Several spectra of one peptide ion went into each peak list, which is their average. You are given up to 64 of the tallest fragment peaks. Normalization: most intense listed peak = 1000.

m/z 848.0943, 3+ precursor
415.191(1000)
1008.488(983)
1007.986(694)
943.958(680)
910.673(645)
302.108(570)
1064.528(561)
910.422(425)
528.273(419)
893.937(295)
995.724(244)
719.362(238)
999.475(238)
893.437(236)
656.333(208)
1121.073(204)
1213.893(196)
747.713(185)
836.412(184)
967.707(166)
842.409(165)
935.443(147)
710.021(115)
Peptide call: DWLLQTNSFGLANDNELHVVTR - very likely
Modifications: none
Chemical formula: C112H172N32O36
Calculated monoisotopic mass: 2541.2612 Da
Intensity explained: 81%
Identified fragments:
b2: 302.108
b3: 415.191
b4: 528.273
b5: 656.333
y19^3: 710.021
y13^2: 719.362
y20^3: 747.713
y15^2: 836.412
precursor-NH3^3: 842.409
y16^2: 893.437
y16^2 iso1: 893.937
y17-NH3^2: 935.443
y17^2: 943.958
y18-NH3^2: 999.475
y18^2: 1007.986
y18^2 iso1: 1008.488
y19^2: 1064.528
y20^2: 1121.073

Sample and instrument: Sample source (organism): Zea mays. Acquired with CID fragmentation.